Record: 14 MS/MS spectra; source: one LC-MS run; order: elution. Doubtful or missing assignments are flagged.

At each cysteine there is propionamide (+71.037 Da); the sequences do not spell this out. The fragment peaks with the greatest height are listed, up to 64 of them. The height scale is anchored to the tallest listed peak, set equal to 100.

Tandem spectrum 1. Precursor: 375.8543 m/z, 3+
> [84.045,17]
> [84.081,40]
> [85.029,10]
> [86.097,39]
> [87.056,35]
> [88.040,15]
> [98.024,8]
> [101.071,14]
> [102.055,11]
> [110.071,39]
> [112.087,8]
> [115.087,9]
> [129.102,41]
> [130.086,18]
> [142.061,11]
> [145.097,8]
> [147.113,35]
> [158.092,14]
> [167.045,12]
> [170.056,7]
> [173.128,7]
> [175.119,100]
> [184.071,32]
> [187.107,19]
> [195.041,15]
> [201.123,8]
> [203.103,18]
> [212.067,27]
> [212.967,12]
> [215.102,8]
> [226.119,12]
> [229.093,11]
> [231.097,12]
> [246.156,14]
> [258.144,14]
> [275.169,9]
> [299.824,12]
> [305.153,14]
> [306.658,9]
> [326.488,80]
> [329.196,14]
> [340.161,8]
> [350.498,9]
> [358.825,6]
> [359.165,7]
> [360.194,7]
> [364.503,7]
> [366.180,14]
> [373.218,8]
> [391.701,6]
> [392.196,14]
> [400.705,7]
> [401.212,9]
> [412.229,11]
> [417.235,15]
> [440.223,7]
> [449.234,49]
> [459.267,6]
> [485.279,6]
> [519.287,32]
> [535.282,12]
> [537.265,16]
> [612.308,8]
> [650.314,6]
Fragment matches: 84.045 is Imm-Q-NH3, 84.081 is Imm-K-NH3, 86.097 is Imm-L/I, 87.056 is a1, 101.071 is Imm-Q, 110.071 is Imm-H, 129.102 is y1-H2O, 130.086 is y1-NH3, 147.113 is y1, 212.067 is b2-NH3, 229.093 is b2, 258.144 is y2-NH3, 275.169 is y2, 299.824 is y7+++, 340.161 is internal-NPQ, 392.196 is y6-NH3++, 400.705 is y6++, 412.229 is y3, 417.235 is y7-CH4SO++, 449.234 is y7++
Best match: NNPQM[+15.9949]IHQK (98%)
Mods: oxidation on M5
Backbone bonds with an ion: 5 of 8
Observed mass: 1124.541 Da
Order taken from the database: Q4-I6

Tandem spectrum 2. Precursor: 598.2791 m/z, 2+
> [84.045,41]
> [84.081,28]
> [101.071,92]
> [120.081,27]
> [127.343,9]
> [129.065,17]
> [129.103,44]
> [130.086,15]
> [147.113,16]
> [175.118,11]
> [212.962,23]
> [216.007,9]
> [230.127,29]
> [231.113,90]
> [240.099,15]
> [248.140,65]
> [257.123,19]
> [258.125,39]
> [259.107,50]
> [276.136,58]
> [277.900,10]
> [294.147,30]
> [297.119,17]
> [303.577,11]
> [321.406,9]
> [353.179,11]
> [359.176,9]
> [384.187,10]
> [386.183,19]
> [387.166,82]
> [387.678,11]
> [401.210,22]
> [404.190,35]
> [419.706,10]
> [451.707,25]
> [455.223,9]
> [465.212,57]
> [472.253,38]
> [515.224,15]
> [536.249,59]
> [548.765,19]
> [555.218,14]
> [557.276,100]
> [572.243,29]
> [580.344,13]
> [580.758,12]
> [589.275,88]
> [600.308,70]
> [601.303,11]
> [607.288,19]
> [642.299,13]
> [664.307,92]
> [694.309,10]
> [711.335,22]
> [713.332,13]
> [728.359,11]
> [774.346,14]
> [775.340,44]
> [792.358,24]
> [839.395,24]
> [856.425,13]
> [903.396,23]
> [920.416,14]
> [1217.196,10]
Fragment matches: 84.045 is Imm-Q-NH3, 84.081 is Imm-K-NH3, 101.071 is a1, 120.081 is Imm-F, 129.065 is internal-GA, 129.103 is y1-H2O, 130.086 is y1-NH3, 147.113 is y1, 248.140 is a2, 257.123 is internal-QQ, 258.125 is b2-H2O, 259.107 is b2-NH3, 276.136 is b2, 294.147 is y2, 386.183 is b3-H2O, 387.166 is b3-NH3, 404.190 is b3, 465.212 is y4, 472.253 is y5-CH4SO, 515.224 is b4-NH3, 536.249 is y5, 572.243 is b5-NH3, 589.275 is b5, 600.308 is y7-CH4SO, 607.288 is y6, 642.299 is b6-H2O, 664.307 is y7, 713.332 is b7-H2O, 775.340 is y8-NH3, 792.358 is y8, 856.425 is y9-CH4SO, 903.396 is y9-NH3, 920.416 is y9
Best match: QFQQGAAGNM[+15.9949]K (99%)
Mods: oxidation on M10
Backbone bonds with an ion: 8 of 10
Observed mass: 1194.544 Da
Order taken from the database: Q1-F2, G8-N9

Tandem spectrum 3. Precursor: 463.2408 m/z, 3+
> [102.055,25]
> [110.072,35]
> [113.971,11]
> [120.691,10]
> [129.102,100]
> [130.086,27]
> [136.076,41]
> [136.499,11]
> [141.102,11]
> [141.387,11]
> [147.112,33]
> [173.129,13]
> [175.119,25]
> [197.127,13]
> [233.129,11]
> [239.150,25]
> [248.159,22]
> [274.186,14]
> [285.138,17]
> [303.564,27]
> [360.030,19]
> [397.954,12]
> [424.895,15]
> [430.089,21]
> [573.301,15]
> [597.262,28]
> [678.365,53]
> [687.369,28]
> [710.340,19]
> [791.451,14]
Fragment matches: 102.055 is Imm-E, 110.072 is Imm-H, 129.102 is y1-H2O, 130.086 is y1-NH3, 147.112 is y1, 248.159 is y2, 424.895 is y11+++, 597.262 is b5, 678.365 is y6, 710.340 is b6, 791.451 is y7
Best match: DKESHLSELTTK (90%)
Mods: none
Backbone bonds with an ion: 5 of 11
Observed mass: 1386.701 Da
Order taken from the database: K2-H5, S7-T10

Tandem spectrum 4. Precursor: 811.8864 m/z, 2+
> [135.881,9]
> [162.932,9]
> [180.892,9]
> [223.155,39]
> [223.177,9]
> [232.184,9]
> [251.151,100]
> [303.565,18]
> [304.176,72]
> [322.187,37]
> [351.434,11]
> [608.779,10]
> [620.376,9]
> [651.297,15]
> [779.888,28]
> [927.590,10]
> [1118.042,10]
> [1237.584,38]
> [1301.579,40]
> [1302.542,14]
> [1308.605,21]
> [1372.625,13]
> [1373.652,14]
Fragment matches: 223.155 is a2, 251.151 is b2, 304.176 is b3-H2O, 322.187 is b3, 651.297 is y13++, 779.888 is precursor-CH4SO++, 1237.584 is y13-CH4SO, 1301.579 is y13, 1372.625 is y14
Best match: HLAPGGTM[+15.9949]VTYGGM[+15.9949]AK (60%)
Observed mass: 1621.758 Da

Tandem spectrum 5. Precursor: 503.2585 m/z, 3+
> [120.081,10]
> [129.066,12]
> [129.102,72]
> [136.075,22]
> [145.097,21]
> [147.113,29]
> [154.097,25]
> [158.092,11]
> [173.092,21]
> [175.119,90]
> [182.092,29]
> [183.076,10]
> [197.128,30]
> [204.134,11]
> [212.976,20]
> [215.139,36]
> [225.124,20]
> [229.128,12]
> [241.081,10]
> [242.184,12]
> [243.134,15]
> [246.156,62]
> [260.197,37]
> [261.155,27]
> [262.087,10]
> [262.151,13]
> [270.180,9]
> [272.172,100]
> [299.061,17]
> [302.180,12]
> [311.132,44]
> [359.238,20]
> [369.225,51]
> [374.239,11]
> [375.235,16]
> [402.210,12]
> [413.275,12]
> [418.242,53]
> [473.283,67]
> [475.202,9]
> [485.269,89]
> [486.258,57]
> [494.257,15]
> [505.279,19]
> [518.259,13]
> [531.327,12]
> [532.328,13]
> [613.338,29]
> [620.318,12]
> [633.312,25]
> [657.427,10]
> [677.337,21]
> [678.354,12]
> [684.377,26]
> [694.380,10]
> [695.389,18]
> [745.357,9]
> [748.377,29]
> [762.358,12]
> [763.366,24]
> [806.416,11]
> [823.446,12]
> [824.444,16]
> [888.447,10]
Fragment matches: 158.092 is y1-NH3, 175.119 is y1, 229.128 is y2-NH3, 242.184 is b2, 246.156 is y2, 359.238 is y3, 473.283 is y4, 518.259 is b4, 613.338 is b5-H2O, 620.318 is y5, 677.337 is y6, 684.377 is y7-CH4SO, 748.377 is y7, 824.444 is b8-CH4SO, 888.447 is b8
Best match: LKEM[+15.9949]IEAGM[+15.9949]NIAR (99%)
Mods: oxidation on M4 and oxidation on M9
Backbone bonds with an ion: 9 of 12
Observed mass: 1506.754 Da
Order taken from the database: L1-K2, E3-M4, I5-E6

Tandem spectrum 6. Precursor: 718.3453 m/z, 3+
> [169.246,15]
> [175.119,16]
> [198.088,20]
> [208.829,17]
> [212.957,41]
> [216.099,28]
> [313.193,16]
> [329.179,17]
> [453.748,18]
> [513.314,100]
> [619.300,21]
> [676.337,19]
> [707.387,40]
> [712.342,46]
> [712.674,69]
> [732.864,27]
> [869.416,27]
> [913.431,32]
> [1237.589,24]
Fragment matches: 175.119 is y1, 198.088 is b2-H2O, 216.099 is b2, 329.179 is b3, 453.748 is y9++, 513.314 is y5, 619.300 is y12++, 712.342 is precursor-H2O+++, 712.674 is precursor-NH3+++, 732.864 is y14++, 869.416 is y17++, 1237.589 is y12
Best match: QSLSSADNLESDAQGHPVAAR (90%)
Mods: none
Backbone bonds with an ion: 8 of 20
Observed mass: 2152.014 Da
Order taken from the database: Q1-S2, S5-D7, N8-L9, E10-D12, A13-H16, P17-A20

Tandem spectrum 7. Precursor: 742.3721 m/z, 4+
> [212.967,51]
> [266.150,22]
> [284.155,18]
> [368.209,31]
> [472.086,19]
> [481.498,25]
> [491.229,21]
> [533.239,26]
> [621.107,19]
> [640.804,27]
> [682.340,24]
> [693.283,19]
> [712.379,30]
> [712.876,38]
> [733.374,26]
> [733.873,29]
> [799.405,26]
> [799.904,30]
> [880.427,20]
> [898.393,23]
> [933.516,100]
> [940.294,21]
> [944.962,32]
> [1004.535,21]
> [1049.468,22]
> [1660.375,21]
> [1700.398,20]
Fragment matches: 266.150 is internal-PAP, 368.209 is y7++, 682.340 is b7, 712.379 is y15++, 712.876 is y15++ 13C, 799.405 is y17++, 799.904 is y17++ 13C, 880.427 is b9, 933.516 is y9, 944.962 is y19++, 1004.535 is y10
Best match: EPSAPSIPTPTYQSSPAGGHAPTPPTPAPR (90%)
Mods: none
Backbone bonds with an ion: 8 of 29
Observed mass: 2965.459 Da
Order taken from the database: E1-I7, P8-T9, P10-T11, Y12-Q13, P16-H20, P22-T23, P24-R30

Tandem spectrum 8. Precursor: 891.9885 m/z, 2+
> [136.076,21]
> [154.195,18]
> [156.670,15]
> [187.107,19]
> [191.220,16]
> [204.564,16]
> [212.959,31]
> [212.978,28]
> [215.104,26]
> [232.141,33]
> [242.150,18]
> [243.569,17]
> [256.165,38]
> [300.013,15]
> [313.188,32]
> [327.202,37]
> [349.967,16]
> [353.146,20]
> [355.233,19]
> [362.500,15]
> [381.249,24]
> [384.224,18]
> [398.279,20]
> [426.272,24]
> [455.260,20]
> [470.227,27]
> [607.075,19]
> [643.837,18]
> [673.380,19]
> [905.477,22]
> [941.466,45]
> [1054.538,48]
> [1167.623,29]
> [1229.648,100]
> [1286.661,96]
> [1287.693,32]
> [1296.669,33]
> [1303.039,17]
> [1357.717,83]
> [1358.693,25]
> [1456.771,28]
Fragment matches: 187.107 is internal-VD-CO, 215.104 is internal-VD, 232.141 is y2, 242.150 is internal-AAV, 256.165 is b3, 313.188 is internal-AAAV, 327.202 is b4, 398.279 is a5, 426.272 is b5, 643.837 is y14++, 905.477 is y9, 1229.648 is y13, 1286.661 is y14, 1357.717 is y15, 1456.771 is y16
Best match: LAAAVAGPGGLTGSTLVDGR (90%)
Mods: none
Backbone bonds with an ion: 7 of 19
Observed mass: 1781.962 Da
Order taken from the database: L1-A3, P8-L11, T12-D18, G19-R20

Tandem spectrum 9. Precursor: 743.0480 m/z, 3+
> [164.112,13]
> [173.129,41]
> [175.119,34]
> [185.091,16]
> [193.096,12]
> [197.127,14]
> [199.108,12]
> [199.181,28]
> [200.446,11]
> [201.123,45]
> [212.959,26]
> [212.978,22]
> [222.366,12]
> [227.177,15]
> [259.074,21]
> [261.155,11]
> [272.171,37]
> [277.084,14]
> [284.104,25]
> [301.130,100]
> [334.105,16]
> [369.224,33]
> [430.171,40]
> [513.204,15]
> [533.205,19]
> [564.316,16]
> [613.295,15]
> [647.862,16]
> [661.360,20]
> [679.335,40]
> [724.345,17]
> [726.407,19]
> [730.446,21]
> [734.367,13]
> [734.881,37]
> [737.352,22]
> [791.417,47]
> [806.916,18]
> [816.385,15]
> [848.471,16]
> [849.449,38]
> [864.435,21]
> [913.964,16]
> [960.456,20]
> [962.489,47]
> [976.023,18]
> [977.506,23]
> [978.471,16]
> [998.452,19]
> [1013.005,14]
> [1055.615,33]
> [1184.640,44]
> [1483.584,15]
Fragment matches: 175.119 is y1, 259.074 is b2-H2O, 272.171 is y2, 277.084 is b2, 334.105 is b3, 369.224 is y3, 533.205 is b5, 647.862 is y12++, 734.881 is y13++, 791.417 is y14++, 816.385 is b15++, 976.023 is y18++, 978.471 is b18++
Best match: M[+15.9949]EGAQILCGEGVDKLNLPPR (99%)
Mods: oxidation on M1
Backbone bonds with an ion: 10 of 19
Observed mass: 2226.122 Da
Order taken from the database: M1-E2, A4-Q5, G9-L15, N16-L17

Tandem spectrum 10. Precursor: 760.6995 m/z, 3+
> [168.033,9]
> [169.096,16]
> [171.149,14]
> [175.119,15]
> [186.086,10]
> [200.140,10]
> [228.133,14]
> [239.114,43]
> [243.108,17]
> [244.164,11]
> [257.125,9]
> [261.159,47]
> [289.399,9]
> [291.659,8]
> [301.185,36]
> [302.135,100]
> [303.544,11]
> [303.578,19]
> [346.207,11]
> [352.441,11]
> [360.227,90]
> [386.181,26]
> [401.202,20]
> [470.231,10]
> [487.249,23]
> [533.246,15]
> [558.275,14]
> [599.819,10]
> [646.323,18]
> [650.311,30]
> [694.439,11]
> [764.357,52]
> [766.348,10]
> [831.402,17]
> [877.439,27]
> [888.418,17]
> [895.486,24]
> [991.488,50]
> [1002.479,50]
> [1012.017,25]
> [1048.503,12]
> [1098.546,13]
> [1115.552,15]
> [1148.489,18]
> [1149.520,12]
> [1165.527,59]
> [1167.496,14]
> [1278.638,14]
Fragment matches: 186.086 is internal-NA, 200.140 is internal-LN-CO, 228.133 is internal-LN, 239.114 is b2, 243.108 is internal-NAG, 244.164 is y2, 261.159 is internal-FL, 301.185 is y3, 386.181 is b3, 470.231 is y5-NH3, 487.249 is y5, 533.246 is b4, 558.275 is b10++, 646.323 is b5, 650.311 is y6, 764.357 is y7, 831.402 is b7, 877.439 is y8, 888.418 is b15-H2O++, 991.488 is y9, 1002.479 is b9, 1098.546 is b10-NH3, 1115.552 is b10, 1148.489 is y10-NH3, 1165.527 is y10, 1278.638 is y11
Best match: THFFLNAGNLCNLNYGEGPK (99%)
Mods: only the fixed ones
Backbone bonds with an ion: 14 of 19
Observed mass: 2279.077 Da
Order taken from the database: T1-H2, N6-A7, G8-N9, G16-E17, P19-K20

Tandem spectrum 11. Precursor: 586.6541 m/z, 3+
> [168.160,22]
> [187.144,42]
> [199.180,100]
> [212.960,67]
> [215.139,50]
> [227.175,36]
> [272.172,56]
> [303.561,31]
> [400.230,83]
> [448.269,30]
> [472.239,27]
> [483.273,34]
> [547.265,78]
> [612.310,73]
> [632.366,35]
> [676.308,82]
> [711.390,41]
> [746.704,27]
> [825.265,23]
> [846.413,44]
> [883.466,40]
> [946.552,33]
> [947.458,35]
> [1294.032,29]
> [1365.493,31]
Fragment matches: 187.144 is internal-LT-CO, 199.180 is a2, 215.139 is internal-LT, 227.175 is b2, 272.172 is y2, 400.230 is y4, 472.239 is internal-TLEQ, 547.265 is y5, 612.310 is y6-CH4SO, 676.308 is y6, 846.413 is y8, 883.466 is y9-CH4SO, 947.458 is y9
Best match: LLTLEQLTAVEM[+15.9949]GAPR (90%)
Mods: oxidation on M12
Backbone bonds with an ion: 7 of 15
Observed mass: 1756.940 Da
Order taken from the database: T3-L7, A9-V10, G13-A14, P15-R16

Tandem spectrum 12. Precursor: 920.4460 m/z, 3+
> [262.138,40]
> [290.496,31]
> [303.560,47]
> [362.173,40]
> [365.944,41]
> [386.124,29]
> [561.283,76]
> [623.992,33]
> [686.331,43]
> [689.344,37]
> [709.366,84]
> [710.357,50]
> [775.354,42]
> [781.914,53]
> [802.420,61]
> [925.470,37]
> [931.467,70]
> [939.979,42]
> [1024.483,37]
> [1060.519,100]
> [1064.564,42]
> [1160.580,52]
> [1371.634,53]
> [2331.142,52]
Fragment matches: 262.138 is y2, 561.283 is y5, 689.344 is y6, 802.420 is y7, 925.470 is b8, 931.467 is y8, 1060.519 is y9, 1371.634 is b12
Best match: VPTHIVDYSETEQTVEELQGEIDK (90%)
Mods: none
Backbone bonds with an ion: 8 of 23
Observed mass: 2758.316 Da
Order taken from the database: V1-Y8, S9-E12, Q13-V15, G20-I22, D23-K24

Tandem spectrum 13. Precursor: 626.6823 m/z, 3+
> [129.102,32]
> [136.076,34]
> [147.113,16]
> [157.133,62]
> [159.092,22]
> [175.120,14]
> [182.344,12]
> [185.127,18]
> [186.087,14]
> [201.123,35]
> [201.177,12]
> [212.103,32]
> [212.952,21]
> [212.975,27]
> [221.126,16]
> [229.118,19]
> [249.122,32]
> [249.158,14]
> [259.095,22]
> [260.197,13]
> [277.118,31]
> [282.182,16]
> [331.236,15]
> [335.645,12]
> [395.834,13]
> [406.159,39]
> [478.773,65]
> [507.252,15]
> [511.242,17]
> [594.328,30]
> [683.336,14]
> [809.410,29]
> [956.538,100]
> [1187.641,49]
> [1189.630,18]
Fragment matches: 129.102 is y1-H2O, 147.113 is y1, 201.123 is a2, 229.118 is b2, 260.197 is y2, 282.182 is internal-PLA, 331.236 is y3, 478.773 is y9++, 511.242 is b5, 809.410 is b8, 956.538 is y9
Best match: VEQGPLANLPNLDSVALK (90%)
Mods: none
Backbone bonds with an ion: 7 of 17
Observed mass: 1877.025 Da
Order taken from the database: V1-E2, Q3-P5, L6-N8, P10-V15

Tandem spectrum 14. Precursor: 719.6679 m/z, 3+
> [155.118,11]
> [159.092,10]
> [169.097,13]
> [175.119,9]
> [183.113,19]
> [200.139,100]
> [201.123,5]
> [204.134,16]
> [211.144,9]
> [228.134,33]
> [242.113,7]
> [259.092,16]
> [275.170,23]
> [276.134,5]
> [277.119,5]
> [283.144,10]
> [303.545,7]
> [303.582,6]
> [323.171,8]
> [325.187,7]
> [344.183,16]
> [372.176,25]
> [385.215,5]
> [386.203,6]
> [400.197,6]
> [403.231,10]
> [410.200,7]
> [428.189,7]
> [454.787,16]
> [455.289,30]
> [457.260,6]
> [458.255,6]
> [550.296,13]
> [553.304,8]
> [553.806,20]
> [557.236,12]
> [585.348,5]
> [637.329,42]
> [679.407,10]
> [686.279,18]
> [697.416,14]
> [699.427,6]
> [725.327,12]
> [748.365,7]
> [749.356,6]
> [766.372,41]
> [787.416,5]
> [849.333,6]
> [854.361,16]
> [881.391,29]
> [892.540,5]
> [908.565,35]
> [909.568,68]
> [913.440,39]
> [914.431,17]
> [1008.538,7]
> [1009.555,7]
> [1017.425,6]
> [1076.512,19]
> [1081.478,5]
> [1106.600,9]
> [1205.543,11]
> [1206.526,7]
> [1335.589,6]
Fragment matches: 159.092 is Imm-W, 169.097 is internal-PA, 200.139 is a2, 204.134 is y2, 211.144 is internal-LP, 228.134 is b2, 242.113 is internal-PGS, 259.092 is internal-EE, 275.170 is y3, 276.134 is internal-FQ, 277.119 is internal-FE, 323.171 is internal-PAPG, 325.187 is b3, 386.203 is y4-NH3, 403.231 is y4, 410.200 is internal-PAPGS, 428.189 is internal-PGSW, 550.296 is b6, 557.236 is internal-PGSWE, 637.329 is b7, 686.279 is internal-PGSWEE, 748.365 is y7-H2O, 766.372 is y7, 881.391 is y15++, 913.440 is y8, 1076.512 is y9, 1205.543 is y10
Best match: NLPAPGSWEEYFESFQAGK (99%)
Mods: none
Backbone bonds with an ion: 12 of 18
Observed mass: 2155.982 Da
Order taken from the database: N1-L2, P5-G6, W8-E9, E13-F15, G18-K19

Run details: Sample species: Bos taurus. The study asks why Holstein dairy cows with high milk urea concentrations have lower renal clearance of urea, uric acid and creatinine. It compares renal clearance and the kidney cortex and medulla proteome of 9 high-milk-urea cows with 9 low-milk-urea cows kept on the same diet. The sample: strain: German Holstein; material: kidney cortex and medulla; medium: total mixed ration, 15% crude protein. Digestion: trypsin. Instrument: Q Exactive HF.